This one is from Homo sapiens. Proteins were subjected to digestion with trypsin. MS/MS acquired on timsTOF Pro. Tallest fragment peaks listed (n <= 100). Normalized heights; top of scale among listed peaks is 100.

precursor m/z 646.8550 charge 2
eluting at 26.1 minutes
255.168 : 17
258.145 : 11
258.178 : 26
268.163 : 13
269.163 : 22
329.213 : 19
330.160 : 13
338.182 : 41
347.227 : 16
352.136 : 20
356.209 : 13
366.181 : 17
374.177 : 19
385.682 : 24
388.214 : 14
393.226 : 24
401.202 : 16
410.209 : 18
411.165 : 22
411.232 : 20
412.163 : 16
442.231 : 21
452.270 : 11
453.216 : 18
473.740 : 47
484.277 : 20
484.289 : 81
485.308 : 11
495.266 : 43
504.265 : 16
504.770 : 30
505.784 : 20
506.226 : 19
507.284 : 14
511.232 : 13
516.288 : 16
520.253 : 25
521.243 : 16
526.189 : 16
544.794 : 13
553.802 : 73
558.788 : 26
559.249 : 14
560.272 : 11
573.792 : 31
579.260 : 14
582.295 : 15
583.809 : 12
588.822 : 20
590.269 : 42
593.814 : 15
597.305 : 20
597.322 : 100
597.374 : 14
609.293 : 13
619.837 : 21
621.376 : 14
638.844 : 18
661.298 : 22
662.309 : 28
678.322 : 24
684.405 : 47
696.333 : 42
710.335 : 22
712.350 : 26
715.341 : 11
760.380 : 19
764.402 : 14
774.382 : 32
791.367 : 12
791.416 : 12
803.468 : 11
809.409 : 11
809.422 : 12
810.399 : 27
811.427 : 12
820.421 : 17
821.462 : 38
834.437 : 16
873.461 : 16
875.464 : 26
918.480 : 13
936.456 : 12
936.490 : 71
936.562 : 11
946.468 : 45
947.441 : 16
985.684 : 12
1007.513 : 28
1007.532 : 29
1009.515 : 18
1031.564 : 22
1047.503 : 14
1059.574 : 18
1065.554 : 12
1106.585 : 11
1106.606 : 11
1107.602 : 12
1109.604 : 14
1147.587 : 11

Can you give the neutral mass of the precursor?
Using (m/z − 1.00728) × 2, the mass is 1291.695 Da.

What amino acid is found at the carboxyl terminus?
Lysine, K.

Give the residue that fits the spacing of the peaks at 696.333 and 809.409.
It works out to 113.076, which fits leucine or isoleucine (L/I) (residue mass 113.084).

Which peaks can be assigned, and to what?
258.145 → int(SVA)
258.178 → a3
268.163 → b3-H2O
329.213 → y3-H2O
338.182 → int(HSL)
347.227 → y3
411.165 → int(ADHS)
411.232 → y7(2+)
473.740 → b9(2+)
484.289 → y4
495.266 → y9-H2O(2+)
504.265 → y9(2+)
544.794 → y10-H2O(2+)
553.802 → y10(2+)
573.792 → b11(2+)
597.322 → y11(2+)
597.374 → y5
609.293 → b6
678.322 → b7-H2O
684.405 → y6
696.333 → b7
791.416 → b8-H2O
803.468 → y7-H2O
809.409 → b8
821.462 → y7
918.480 → y8-H2O
936.490 → y8
946.468 → b9
1007.532 → y9
1031.564 → a10
1059.574 → b10
1106.585 → y10

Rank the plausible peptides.
1. VSVADHSLHLSK (very high, 99%)